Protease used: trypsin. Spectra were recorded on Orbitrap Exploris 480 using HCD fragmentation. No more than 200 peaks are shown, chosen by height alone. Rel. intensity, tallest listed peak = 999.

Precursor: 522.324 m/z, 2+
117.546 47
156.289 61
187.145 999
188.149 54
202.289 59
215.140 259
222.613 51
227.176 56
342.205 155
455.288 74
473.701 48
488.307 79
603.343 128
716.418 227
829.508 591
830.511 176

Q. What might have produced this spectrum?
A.
#1 TILLDLLDK - firm

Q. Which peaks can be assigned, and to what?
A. {"488.307": "y4", "603.343": "y5", "716.418": "y6", "829.508": "y7", "215.140": "b2", "187.145": "a2", "227.176": "int. IL", "342.205": "int. LLD", "455.288": "int. ILLD", "188.149": "a2 isotope", "830.511": "y7 isotope"}

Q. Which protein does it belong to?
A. Heat-inducible transcription repressor HrcA (hrcA, A0A4P6HJ00, Solidesulfovibrio carbinolicus), residues 265 to 273.

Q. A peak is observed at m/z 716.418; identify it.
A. At m/z 716.418 the ion is y6, which denotes the last 6 residues (LDLLDK), charge 1+.

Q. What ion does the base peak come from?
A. The peak at m/z 187.145 belongs to a2, i.e. the first 2 residues (TI), charge 1+, minus CO.

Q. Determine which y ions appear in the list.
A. y4, y5, y6 and y7.